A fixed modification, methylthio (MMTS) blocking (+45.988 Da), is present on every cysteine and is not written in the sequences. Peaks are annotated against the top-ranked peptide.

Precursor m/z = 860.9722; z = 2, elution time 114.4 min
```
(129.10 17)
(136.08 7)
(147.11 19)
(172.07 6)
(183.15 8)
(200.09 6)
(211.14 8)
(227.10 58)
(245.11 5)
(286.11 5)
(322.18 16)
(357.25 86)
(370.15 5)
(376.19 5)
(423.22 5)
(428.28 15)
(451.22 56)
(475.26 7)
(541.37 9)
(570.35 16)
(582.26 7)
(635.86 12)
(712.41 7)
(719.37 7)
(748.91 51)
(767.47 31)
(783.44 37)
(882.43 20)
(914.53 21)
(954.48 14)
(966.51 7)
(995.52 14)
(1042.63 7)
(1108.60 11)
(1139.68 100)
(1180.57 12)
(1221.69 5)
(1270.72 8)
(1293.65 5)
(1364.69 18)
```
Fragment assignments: y1 (147.11), y3 (357.25), y4 (428.28), y5 (541.37), y7 (767.47), y8 (914.53), y9 (1042.63), y10 (1139.68), y10(2+) (570.35), y11 (1270.72), y11(2+) (635.86), y13(2+) (748.91), b3 (322.18), b4 (451.22), b5 (582.26), b8 (954.48), b10 (1180.57), b11 (1293.65), b12 (1364.69), y1-H2O (129.10), a4 (423.22), int. IP-CO (183.15), int. IP (211.14), int. PE (227.10)
Candidate peptides: {"(-17.03)-QIPEMPKFPELAPIK": "99%"}
Mods: cyclisation to pyroglutamate on the N-terminus | Chemical formula: C82H129N17O21S | Precursor error: +1.7 ppm | Bond coverage: 11 of 14 | Observed mass: 1719.930 Da

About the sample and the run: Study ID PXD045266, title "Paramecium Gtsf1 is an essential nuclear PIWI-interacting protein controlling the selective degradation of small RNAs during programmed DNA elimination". The sample was taken from Paramecium triaurelia. Recorded for this sample: strain: 51; material: whole cells; time: about 1.5 h before onset of autogamy; extract: anti-FLAG immunoprecipitation. Digestion of the proteins employed trypsin. What were the spectra measured on? LTQ Orbitrap Elite.